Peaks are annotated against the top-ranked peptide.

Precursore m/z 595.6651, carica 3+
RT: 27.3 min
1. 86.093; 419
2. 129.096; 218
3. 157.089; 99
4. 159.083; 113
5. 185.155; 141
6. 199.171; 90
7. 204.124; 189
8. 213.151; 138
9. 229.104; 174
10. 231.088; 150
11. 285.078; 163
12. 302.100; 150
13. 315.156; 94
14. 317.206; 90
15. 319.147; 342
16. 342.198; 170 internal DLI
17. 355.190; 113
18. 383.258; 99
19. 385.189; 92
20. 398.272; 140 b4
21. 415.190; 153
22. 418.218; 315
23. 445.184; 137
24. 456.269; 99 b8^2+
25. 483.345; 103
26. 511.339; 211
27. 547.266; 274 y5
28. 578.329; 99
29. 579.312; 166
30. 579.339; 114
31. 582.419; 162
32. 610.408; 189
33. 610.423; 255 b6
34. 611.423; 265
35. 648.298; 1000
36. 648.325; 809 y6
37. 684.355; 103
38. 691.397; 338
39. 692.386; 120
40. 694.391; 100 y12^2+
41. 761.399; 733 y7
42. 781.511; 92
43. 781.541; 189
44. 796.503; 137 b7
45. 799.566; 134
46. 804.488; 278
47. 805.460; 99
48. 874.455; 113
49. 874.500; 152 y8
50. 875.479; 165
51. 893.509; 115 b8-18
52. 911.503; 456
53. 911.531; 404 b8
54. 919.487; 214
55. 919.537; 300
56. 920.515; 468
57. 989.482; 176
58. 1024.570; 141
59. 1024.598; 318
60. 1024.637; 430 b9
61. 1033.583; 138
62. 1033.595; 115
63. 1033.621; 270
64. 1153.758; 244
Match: KVGILVWDLITEVN[Deamidated]GK [possible]
Measured neutral mass: 1783.973 Da

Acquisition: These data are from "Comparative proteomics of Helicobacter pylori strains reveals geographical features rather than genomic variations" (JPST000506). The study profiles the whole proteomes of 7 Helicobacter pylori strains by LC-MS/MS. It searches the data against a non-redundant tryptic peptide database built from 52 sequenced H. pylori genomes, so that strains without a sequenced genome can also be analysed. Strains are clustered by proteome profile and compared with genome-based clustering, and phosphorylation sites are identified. Experimental condition: organism: Helicobacter pylori. Protease: trypsin.